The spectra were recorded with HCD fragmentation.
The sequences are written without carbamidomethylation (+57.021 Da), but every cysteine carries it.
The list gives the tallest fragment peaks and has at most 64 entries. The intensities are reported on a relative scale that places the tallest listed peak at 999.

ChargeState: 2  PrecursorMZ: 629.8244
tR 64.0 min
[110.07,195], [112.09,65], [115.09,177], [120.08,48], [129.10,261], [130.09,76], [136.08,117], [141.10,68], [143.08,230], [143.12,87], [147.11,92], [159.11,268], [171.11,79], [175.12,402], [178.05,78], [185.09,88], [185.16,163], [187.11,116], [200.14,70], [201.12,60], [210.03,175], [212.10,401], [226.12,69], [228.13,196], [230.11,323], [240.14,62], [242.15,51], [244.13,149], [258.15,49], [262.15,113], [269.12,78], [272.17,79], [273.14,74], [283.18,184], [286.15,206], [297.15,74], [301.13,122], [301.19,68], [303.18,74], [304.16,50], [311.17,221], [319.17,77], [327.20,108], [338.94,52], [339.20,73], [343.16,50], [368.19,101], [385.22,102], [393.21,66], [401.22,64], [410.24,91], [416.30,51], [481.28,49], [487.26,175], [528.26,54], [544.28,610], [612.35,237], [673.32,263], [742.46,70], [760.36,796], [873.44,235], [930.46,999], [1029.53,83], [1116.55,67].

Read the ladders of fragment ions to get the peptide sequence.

The neutral mass calculated from the precursor m/z 629.8244 and charge 2+ is 1257.634 Da.

The y series goes from the C-terminus, and its starting value is water plus a proton (19.018):
y1 175.12: +156.10 = R
y2 262.15: +87.03 = S
y3 319.17: +57.02 = G
y5 487.26: +168.09 = a gap, perhaps A + P
y6 544.28: +57.02 = G
y7 673.32: +129.04 = E
y8 760.36: +87.04 = S
y9 873.44: +113.08 = L/I
y10 930.46: +57.02 = G
y11 1029.53: +99.07 = V
y12 1116.55: +87.02 = S
From the last y ion to the whole peptide (MH+): 142.09 = maybe A + A

Stepping through the b ions from the N-terminus, beginning from a proton (1.007):
b2 143.08: +142.07 = maybe A + A
b3 230.11: +87.03 = S

Reading, N- to C-terminus: (142.07 Da)SVGLSEG(168.09 Da)GSR (unresolved stretches are given as masses). L stands for leucine or isoleucine, which have the same mass.

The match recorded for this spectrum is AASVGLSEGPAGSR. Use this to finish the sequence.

- AA: calculated 142.074, observed 142.07
- PA: calculated 168.090, observed 168.09
Calculated mass 1257.631 Da; observed 1257.634 Da.

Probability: 0.99
Assigned peaks: 112.09: immonium R-NH3, 115.09: a2, 143.08: b2, 143.12: internal GL-CO, 159.11: internal SV-CO, 171.11: internal GL, 175.12: y1, 187.11: internal SV, 201.12: internal LS, 212.10: b3-H2O, 226.12: internal GPA, 230.11: b3, 240.14: internal ASV-H2O, 244.13: internal SVG, 258.15: internal ASV, 262.15: y2, 311.17: b4-H2O, 319.17: y3, 368.19: b5-H2O, 481.28: b6-H2O, 487.26: y5, 544.28: y6, 673.32: y7, 760.36: y8, 873.44: y9, 930.46: y10, 1029.53: y11, 1116.55: y12